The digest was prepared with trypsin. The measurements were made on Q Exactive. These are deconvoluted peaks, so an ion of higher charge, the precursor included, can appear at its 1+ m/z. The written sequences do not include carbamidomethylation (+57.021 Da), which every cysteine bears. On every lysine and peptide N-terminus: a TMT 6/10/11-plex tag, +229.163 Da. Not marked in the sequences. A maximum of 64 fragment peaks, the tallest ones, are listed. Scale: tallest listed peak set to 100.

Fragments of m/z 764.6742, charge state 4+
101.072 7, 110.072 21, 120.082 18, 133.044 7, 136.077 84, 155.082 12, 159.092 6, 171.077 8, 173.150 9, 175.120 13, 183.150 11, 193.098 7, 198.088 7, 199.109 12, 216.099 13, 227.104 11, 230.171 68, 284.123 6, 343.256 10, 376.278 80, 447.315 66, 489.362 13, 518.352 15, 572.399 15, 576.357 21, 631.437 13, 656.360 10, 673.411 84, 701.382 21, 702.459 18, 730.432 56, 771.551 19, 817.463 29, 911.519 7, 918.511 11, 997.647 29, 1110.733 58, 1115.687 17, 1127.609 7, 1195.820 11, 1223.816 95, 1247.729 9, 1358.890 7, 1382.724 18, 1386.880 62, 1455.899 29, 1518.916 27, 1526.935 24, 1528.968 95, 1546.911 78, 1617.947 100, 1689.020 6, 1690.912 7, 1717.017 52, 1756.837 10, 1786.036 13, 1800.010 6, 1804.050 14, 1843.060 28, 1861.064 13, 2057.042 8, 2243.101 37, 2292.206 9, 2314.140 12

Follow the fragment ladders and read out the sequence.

The precursor's neutral mass is 3054.668 Da, given m/z 764.6742 and charge 4+.

y series, C-terminal residue first, counted from water plus a proton (19.018):
y1 376.278: +357.260 = K(+229.16)
y2 447.315: +71.037 = A
y3 576.357: +129.042 = E
y4 673.411: +97.054 = P
y5 730.432: +57.021 = G
y6 817.463: +87.031 = S
y7 918.511: +101.048 = T
Mass difference, last y ion to MH+: 2137.16 = an unresolved gap

The b ions, taken from the N-terminus, build up from a proton (1.007):
b(n) 771.551: +770.544 = an unresolved gap
b(n) 997.647: +226.096 = a mass that would fit E + P
b(n) 1110.733: +113.086 = L/I
b(n) 1223.816: +113.083 = L/I
b(n) 1386.880: +163.064 = Y
b(n) 1546.911: +160.031 = C(+57.02)
b(n) 1617.947: +71.036 = A
b(n) 1717.017: +99.070 = V
b(n) 1804.050: +87.033 = S
b(n) 1861.064: +57.014 = G

The complement of y 918.511 lies 277.11 from b 1861.064: a mass that would fit N + Y

Combined: [770.544 Da][226.096 Da]LLYCAVSG[277.11 Da]TSGPEAK. These steps give only the mass of each gap. Any L could be I.

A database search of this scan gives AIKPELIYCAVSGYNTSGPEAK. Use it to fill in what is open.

770.544: (+229.16)-AIK(+229.16), 770.542 by calculation
226.096: PE, 226.095 by calculation
277.11: YN, 277.106 by calculation
The whole peptide comes to 3054.667 Da, against 3054.668 measured.

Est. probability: 0.99
Fragment ions: 133.04 = imm(C(cam)); 136.08 = imm(Y); 155.08 = int(GP); 198.09 = int(NT-H2O); 199.11 = int(PE-CO); 216.10 = int(NT); 227.10 = int(PE); 230.17 = intact tag; 284.12 = int(GPE); 376.28 = y1; 447.32 = y2; 576.36 = y3; 673.41 = y4; 730.43 = y5; 771.55 = b3; 817.46 = y6; 918.51 = y7; 997.65 = b5; 1110.73 = b6; 1195.82 = a7; 1223.82 = b7; 1358.89 = a8; 1386.88 = b8; 1518.92 = a9; 1546.91 = b9; 1617.95 = b10; 1689.02 = a11; 1717.02 = b11; 1786.04 = b12-H2O; 1804.05 = b12; 1843.06 = b13-H2O; 1861.06 = b13